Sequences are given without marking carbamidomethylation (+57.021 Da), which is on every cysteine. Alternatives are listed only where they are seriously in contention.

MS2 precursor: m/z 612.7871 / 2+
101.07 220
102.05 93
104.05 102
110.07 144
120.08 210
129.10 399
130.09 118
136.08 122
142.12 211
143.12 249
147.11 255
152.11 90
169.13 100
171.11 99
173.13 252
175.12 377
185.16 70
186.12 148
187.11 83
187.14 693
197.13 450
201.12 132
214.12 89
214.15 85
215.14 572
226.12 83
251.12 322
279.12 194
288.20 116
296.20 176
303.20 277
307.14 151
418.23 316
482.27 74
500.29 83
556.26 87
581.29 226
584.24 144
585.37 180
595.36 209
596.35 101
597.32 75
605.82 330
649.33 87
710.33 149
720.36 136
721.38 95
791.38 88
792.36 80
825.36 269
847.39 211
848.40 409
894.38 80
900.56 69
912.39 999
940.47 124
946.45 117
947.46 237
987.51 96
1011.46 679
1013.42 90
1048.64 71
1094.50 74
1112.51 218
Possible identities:
1. MFVGTAAQEDR - 0.90
Modified residues: none
Explained intensity: 14%
Bond coverage: 3 of 10
Protein match: Phosphoserine aminotransferase (serC, A0A139L7C4)
Protein positions: 277-287
Ions assigned: 175.12 = y1, 251.12 = a2, 101.07 = imm(Q), 847.39 = y8, 120.08 = imm(F), 279.12 = b2, 946.45 = y9, 104.05 = imm(M), 102.05 = imm(E)

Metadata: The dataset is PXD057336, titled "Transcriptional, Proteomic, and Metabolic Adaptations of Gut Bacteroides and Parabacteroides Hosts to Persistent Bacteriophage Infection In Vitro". Peptides were generated by digestion with trypsin. Note that the data were acquired on Orbitrap Exploris 480 with HCD fragmentation.